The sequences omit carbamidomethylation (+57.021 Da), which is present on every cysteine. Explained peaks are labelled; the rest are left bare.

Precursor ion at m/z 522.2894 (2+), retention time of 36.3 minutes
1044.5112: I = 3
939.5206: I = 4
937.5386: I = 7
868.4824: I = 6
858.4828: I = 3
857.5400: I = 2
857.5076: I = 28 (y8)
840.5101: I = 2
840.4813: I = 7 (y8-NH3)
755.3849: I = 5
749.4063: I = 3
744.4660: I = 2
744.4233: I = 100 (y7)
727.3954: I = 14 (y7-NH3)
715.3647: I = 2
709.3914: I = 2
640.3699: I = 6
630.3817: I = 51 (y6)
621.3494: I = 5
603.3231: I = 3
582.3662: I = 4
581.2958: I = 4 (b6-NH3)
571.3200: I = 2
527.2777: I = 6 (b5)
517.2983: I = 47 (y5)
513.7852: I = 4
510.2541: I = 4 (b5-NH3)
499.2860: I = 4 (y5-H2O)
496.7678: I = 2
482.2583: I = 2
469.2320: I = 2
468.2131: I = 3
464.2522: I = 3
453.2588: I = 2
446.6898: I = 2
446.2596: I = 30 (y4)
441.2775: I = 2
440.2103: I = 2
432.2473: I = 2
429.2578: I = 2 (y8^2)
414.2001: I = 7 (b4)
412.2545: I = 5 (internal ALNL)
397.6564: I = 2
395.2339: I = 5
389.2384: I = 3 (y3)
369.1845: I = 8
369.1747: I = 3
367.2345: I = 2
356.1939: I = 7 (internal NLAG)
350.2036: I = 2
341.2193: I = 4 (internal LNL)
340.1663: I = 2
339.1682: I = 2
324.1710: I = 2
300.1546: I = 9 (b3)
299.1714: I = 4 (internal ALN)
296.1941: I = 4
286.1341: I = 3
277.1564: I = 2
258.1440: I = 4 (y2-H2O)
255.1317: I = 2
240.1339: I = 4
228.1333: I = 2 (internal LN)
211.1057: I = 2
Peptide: DALNLAGIEK
ID confidence: 99%
Modifications: none | Monoisotopic mass: 1042.5659 Da | Precursor mass error: -1.6 ppm | Explained intensity: 72% | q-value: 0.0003 | Protein: Dihydrolipoyllysine-residue succinyltransferase component of 2-oxoglutarate dehydrogenase complex (sucB, A0A0H3C529) | Residues: 285-294 | Measured neutral mass: 1042.564 Da | Peptide ends: one end was not made by the enzyme | Order not shown by the fragments: D1-A2, I8-K10

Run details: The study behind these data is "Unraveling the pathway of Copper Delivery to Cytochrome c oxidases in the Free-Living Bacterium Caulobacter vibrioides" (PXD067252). Species of origin: Caulobacter vibrioides NA1000. Experimental condition: strain: NA1000; material: whole cells. The digestion used trypsin. Instrument = timsTOF Pro.